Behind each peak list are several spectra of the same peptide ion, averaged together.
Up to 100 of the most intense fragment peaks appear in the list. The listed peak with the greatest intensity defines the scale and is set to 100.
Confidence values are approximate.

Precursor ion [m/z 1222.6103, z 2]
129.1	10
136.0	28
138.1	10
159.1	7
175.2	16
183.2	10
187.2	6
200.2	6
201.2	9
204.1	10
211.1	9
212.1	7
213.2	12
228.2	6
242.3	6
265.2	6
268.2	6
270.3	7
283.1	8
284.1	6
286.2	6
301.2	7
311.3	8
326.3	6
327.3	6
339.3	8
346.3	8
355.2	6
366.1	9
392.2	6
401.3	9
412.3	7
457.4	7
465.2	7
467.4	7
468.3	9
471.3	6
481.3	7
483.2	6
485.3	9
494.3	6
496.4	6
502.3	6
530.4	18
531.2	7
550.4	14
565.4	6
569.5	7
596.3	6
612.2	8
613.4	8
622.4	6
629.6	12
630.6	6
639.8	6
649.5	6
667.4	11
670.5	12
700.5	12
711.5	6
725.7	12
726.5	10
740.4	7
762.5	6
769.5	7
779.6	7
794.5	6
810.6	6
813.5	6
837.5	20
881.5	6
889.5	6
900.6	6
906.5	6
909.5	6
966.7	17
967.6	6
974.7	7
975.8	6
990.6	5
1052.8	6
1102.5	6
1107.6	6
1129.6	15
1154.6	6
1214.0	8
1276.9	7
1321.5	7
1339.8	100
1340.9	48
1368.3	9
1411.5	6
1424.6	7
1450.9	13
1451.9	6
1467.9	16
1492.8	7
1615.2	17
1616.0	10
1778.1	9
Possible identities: {"VTYTSDYFQPLYEHAVELIR": "confident"}
PTMs: none; Chemical formula: C114H166N26O34; Residues whose order the peaks leave open: V1-T2, Y3-T4, S5-D6, P10-L11
Fragment ions:
  175.2 y1
  401.3 y3
  530.4 y4
  629.6 y5
  700.5 y6
  837.5 y7
  966.7 y8
  1129.6 y9
  1339.8 y11
  670.5 y11(2+)
  1467.9 y12
  1615.2 y13
  1778.1 y14
  889.5 y14(2+)
  990.6 y16(2+)
  201.2 b2
  465.2 b4
  667.4 b6
  270.3 y2-H2O
  1450.9 y12-NH3
  725.7 y12-H2O(2+)
  183.2 b2-H2O
  346.3 b3-H2O
  649.5 b6-H2O
  813.5 b7-NH3
  531.2 y4 13C
  630.6 y5 13C
  967.6 y8 13C
  1340.9 y11 13C
  1451.9 y12-NH3 13C
  1616.0 y13 13C

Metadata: Sample source (organism): Zea mays. Fragmentation | HCD. Fragment tolerance: 0.5 m/z.